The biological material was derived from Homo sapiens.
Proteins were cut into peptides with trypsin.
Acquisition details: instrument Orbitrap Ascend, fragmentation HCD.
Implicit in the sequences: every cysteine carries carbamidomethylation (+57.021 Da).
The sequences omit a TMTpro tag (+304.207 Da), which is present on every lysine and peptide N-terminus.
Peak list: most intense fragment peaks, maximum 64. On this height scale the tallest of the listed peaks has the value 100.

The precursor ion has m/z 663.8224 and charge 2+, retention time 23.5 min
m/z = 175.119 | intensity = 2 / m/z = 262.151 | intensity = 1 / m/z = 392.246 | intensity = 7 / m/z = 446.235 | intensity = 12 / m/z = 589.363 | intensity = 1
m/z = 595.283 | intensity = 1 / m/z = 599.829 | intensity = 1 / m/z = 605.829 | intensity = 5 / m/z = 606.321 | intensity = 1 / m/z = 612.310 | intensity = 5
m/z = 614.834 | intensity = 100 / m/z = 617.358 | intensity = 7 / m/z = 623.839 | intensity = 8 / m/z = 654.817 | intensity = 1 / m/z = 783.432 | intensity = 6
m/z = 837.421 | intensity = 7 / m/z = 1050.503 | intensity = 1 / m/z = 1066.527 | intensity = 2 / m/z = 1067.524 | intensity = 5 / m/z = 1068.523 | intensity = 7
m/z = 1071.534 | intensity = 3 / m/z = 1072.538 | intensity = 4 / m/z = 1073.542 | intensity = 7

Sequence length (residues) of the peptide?
The peptide has 9 residues.

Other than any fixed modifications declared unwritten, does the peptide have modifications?
Yes. To report: phosphorylation on S5.

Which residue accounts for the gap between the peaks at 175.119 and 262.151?
Observed difference: 87.032. Matching residue: serine (S). Residue mass: 87.032.

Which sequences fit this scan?
SPQPS[Phospho]PSSR
How sure: 99%

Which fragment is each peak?
m/z 175.12: y1
m/z 262.15: y2
m/z 446.24: y4
m/z 392.25: b1
m/z 617.36: b3
m/z 612.31: y6-H3PO4
m/z 837.42: y8-H3PO4
m/z 783.43: b5-H3PO4
m/z 589.36: a3
m/z 614.83: precursor-H3PO4++
m/z 654.82: precursor-H2O++

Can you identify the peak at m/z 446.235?
The peak at m/z 446.235 is the ion y4, which here means the last 4 residues (PSSR), charge 1+.

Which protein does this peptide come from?
FERM, ARHGEF and pleckstrin domain-containing protein 2 (FARP2, O94887), residues 476 to 484.